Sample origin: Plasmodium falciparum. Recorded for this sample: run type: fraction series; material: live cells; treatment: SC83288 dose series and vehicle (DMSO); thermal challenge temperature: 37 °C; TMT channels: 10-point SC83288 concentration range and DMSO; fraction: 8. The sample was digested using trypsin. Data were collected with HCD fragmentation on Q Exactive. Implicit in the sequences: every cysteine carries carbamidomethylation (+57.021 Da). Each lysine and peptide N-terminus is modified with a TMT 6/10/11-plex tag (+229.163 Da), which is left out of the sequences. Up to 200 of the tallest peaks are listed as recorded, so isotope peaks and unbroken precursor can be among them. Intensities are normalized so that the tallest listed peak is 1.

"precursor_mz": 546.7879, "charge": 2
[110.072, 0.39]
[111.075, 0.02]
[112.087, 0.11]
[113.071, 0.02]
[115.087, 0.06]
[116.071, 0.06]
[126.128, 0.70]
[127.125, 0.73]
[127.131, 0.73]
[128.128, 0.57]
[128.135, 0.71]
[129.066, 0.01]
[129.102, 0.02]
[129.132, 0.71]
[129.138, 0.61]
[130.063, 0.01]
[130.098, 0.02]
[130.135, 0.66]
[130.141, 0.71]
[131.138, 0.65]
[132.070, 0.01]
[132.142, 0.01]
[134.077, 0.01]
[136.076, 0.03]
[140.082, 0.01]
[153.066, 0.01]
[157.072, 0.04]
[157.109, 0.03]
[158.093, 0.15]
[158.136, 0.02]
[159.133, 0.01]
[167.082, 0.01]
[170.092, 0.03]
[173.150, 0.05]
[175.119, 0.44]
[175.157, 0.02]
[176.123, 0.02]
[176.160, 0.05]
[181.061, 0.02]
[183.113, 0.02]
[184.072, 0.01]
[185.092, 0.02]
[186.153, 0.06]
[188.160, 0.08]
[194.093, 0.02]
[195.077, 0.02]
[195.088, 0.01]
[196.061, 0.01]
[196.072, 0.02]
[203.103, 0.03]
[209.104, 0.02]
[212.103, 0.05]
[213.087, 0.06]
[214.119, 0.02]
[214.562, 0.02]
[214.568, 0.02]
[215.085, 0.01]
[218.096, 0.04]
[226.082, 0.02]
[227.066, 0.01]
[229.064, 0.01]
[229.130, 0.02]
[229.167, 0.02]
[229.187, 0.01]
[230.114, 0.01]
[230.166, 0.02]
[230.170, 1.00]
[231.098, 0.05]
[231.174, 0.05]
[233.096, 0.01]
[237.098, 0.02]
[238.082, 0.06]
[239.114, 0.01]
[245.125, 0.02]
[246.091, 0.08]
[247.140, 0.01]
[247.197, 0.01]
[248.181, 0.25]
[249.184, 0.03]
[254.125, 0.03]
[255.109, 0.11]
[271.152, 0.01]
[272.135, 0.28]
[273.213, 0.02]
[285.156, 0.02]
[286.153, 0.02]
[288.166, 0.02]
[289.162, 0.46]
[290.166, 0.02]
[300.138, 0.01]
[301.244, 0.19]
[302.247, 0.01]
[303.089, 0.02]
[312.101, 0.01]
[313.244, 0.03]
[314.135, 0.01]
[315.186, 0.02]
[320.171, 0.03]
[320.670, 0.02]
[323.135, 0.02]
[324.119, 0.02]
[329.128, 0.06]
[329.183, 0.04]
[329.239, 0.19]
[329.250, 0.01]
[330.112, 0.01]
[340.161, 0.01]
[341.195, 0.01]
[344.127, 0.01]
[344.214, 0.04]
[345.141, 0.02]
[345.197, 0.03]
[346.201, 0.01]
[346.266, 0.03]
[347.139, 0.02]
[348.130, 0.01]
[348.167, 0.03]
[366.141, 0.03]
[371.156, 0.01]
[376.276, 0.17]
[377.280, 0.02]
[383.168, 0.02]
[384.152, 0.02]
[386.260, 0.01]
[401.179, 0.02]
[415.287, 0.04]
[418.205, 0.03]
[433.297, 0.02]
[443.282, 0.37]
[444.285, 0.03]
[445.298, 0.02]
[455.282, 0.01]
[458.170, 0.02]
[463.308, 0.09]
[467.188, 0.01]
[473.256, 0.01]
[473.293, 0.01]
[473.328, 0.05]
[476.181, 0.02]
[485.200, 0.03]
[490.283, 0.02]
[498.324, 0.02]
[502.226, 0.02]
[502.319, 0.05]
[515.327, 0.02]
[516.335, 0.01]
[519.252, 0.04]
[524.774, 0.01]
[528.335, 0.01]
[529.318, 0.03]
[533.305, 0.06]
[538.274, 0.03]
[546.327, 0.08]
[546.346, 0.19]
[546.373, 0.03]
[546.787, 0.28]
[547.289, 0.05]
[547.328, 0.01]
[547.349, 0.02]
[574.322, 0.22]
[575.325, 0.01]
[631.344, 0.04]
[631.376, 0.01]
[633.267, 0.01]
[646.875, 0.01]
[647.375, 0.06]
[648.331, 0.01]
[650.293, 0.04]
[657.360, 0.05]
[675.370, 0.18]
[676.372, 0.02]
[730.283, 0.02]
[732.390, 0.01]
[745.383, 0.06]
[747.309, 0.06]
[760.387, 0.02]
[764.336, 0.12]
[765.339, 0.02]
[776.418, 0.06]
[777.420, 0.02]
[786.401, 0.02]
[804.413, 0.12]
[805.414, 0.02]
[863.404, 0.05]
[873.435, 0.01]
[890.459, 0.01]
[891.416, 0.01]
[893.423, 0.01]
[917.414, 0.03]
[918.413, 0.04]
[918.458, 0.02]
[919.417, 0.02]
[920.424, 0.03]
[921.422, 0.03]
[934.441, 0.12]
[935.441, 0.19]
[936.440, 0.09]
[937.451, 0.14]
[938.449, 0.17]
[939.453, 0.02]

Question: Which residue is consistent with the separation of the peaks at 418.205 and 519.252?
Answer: That is a gap of 101.047, so it matches threonine (T) (residue mass 101.048).

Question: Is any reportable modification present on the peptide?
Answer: Negative.

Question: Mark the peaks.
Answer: 175.119 is y_1; 289.162 is y_2; 418.205 is y_3; 519.252 is y_4; 650.293 is y_5; 764.336 is y_6; 329.239 is b_1; 443.282 is b_2; 574.322 is b_3; 675.370 is b_4; 804.413 is b_5; 918.458 is b_6; 157.109 is y_1-H2O; 158.093 is y_1-NH3; 271.152 is y_2-H2O; 272.135 is y_2-NH3; 401.179 is y_3-NH3; 502.226 is y_4-NH3; 633.267 is y_5-NH3; 747.309 is y_6-NH3; 657.360 is b_4-H2O; 786.401 is b_5-H2O; 301.244 is a_1; 415.287 is a_2; 647.375 is a_4; 776.418 is a_5; 890.459 is a_6; 538.274 is precursor-NH3 2+; 546.787 is precursor 2+; 329.128 is int(NMT-H2O); 345.141 is int(TEN); 347.139 is int(NMT); 476.181 is int(NMTE); 112.087 is imm(R-NH3); 230.170 is cleaved tag; 126.128 is tag reporter; 127.125 is tag reporter; 127.131 is tag reporter; 128.128 is tag reporter; 128.135 is tag reporter; 129.132 is tag reporter; 129.138 is tag reporter; 130.135 is tag reporter; 130.141 is tag reporter; 131.138 is tag reporter; 132.142 is tag reporter isotope; 176.123 is y_1 isotope; 231.174 is cleaved tag isotope; 290.166 is y_2 isotope; 302.247 is a_1 isotope; 444.285 is b_2 isotope; 547.289 is precursor 2+ isotope; 575.325 is b_3 isotope; 676.372 is b_4 isotope; 765.339 is y_6 isotope; 777.420 is a_5 isotope; 805.414 is b_5 isotope

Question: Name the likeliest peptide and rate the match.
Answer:
1. VNMTENR, near certain

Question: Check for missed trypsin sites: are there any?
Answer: None.

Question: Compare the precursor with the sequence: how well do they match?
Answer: The mass error is +1.5 ppm, as the calculated m/z is 546.7871.